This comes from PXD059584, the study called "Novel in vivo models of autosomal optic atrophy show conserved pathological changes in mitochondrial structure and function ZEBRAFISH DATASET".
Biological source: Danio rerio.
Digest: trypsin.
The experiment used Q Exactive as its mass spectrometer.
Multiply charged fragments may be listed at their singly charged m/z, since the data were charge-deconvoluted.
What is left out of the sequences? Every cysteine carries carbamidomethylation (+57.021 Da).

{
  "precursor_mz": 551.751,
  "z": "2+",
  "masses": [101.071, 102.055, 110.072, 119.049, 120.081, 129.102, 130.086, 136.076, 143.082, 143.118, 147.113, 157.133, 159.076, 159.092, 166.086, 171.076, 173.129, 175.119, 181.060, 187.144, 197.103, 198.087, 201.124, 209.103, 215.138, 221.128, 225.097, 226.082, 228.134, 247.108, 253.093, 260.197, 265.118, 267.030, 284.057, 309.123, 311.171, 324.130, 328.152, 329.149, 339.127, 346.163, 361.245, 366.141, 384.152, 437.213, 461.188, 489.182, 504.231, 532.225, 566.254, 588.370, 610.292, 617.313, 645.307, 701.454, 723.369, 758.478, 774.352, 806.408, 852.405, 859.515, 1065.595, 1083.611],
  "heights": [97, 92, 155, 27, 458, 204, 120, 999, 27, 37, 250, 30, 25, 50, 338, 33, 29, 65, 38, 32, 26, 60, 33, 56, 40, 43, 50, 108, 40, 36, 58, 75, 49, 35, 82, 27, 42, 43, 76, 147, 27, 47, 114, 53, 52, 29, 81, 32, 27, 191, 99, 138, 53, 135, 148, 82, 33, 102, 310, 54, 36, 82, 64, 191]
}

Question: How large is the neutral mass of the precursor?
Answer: The expression (m/z − 1.00728) × 2 evaluates to 1101.487 Da.

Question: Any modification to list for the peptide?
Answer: No modification to report.

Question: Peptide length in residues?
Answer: Number of residues: 9.

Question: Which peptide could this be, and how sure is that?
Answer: AHHDAIEYF
Match probability: 99%

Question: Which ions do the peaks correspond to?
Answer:
102.055 imm E
110.072 imm H
120.081 imm F
136.076 imm Y
166.086 y1
209.103 b2
225.097 internal HD-CO
253.093 internal HD
324.130 internal HDA
328.152 b3-H2O
329.149 y2
346.163 b3
437.213 internal HDAI
461.188 b4
504.231 a5
532.225 b5
617.313 a6
645.307 b6
774.352 b7

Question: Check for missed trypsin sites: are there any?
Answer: None.